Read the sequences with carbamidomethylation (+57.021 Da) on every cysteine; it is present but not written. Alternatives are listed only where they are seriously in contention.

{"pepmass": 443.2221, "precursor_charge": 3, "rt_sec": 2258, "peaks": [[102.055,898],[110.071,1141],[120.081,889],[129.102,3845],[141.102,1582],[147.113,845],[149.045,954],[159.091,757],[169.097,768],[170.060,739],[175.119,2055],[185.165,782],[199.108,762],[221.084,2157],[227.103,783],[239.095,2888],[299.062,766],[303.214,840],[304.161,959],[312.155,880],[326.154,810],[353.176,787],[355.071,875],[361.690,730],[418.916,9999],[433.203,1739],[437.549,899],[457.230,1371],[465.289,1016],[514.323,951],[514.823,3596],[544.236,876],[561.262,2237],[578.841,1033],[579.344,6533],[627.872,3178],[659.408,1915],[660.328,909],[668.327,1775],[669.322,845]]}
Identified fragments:
* 102.06 = Imm-E
* 159.09 = Imm-W
* 175.12 = y1
* 304.16 = y2
* 326.15 = b5-17^2
* 433.20 = y3
* 437.55 = prec-17^3
* 457.23 = b3
* 544.24 = y4-17
* 561.26 = y4
* 660.33 = y5
* 668.33 = b5
Candidates, best first:
1) WRNPNVQEER | 99%
PTMs: none
Formula: C56H86N20O18
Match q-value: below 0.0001
Observed mass: 1326.644 Da
Order taken from the database: W1-N3, P4-N5

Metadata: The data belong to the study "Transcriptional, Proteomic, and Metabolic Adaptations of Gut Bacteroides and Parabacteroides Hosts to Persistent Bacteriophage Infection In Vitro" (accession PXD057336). Protease for the digest: trypsin. Spectra were acquired by HCD fragmentation; the instrument was Orbitrap Exploris 480.